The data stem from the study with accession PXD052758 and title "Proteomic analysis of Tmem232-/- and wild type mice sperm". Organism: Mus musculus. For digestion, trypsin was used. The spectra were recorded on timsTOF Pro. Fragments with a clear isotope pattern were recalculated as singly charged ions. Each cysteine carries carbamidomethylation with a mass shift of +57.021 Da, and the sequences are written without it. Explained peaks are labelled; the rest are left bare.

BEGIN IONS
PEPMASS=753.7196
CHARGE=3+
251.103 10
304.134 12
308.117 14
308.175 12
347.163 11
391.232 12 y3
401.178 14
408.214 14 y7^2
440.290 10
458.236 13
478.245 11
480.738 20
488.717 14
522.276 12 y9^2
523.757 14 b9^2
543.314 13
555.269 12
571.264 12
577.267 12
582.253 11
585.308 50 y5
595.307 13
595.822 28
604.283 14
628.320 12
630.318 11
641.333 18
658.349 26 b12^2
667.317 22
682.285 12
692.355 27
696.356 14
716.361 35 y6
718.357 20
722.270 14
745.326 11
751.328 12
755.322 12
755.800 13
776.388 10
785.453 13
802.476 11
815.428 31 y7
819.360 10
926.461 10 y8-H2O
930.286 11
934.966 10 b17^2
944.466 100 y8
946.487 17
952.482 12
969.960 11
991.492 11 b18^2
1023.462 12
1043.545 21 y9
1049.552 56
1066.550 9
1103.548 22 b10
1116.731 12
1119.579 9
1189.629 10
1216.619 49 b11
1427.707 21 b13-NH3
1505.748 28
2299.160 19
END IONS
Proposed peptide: KPLKEGDYDGLVEVMGHLMK (90%)
Formula: C100H163N25O30S2; Share of listed intensity explained: 39%; Source protein: Dynein axonemal heavy chain 17 (Dnah17, Q69Z23); Organism: Mus musculus; Measured neutral mass: 2258.137 Da; Order not fixed by the main ion series: K1-D9, G16-H17, M19-K20